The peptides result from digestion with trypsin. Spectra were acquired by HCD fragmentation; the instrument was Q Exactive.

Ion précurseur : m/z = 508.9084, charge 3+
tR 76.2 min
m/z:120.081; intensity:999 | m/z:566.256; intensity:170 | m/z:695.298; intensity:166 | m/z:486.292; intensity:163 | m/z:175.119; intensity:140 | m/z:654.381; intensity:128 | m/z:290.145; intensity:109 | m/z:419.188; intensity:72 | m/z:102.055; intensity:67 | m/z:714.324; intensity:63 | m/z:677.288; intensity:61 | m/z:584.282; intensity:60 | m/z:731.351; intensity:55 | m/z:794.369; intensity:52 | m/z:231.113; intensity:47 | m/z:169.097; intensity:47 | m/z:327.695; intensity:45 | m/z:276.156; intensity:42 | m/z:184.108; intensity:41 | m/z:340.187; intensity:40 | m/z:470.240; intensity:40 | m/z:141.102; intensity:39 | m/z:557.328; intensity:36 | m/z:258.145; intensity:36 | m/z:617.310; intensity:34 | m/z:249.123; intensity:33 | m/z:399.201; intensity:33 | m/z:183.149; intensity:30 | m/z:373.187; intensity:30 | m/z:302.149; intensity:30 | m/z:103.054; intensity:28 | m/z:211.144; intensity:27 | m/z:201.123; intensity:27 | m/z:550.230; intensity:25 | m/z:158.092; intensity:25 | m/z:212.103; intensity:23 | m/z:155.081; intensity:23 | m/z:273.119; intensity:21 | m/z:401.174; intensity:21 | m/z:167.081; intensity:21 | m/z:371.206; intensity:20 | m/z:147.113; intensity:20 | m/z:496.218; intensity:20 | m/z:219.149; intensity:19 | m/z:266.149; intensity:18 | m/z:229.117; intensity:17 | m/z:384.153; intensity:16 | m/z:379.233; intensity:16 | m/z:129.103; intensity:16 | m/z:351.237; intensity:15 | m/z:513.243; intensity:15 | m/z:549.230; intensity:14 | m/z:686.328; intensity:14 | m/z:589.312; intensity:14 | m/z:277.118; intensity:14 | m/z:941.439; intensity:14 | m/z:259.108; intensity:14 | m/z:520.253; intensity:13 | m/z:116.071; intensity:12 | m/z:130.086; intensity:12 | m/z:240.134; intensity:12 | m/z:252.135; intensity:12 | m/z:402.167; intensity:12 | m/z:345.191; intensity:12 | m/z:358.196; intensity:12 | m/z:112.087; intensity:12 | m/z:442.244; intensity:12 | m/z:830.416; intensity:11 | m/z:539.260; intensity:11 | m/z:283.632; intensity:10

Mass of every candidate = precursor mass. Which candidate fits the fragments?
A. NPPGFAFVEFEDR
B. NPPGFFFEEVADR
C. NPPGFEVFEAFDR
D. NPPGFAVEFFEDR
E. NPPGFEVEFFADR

Option A: NPPGFAFVEFEDR. b and y ion matches: 13 for A, 4 for B, 4 for C, 9 for D and 4 for E.

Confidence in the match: firm
What each peak is:
imm. E: 102.055
imm. R-NH3: 112.087
imm. F: 120.081
internal-PG: 155.081
y1-NH3: 158.092
y1: 175.119
a2: 184.108
internal-VE-CO: 201.123
b2: 212.103
internal-VE: 229.117
internal-EF-CO: 249.123
internal-PPG: 252.135
internal-EF-H2O: 259.108
y2-NH3: 273.119
internal-EF: 277.118
y4 2+: 283.632
y2: 290.145
internal-PGF: 302.149
internal-PGFA: 373.187
internal-PPGF: 399.201
y3-H2O: 401.174
y3: 419.188
internal-PPGFA: 470.240
b5-NH3: 496.218
b5: 513.243
internal-PGFAF: 520.253
y4-NH3: 549.230
y4: 566.256
b6: 584.282
internal-PPGFAF: 617.310
y5-H2O: 677.288
y5: 695.298
b7-NH3: 714.324
b7: 731.351
y6: 794.369
b8: 830.416
y7: 941.439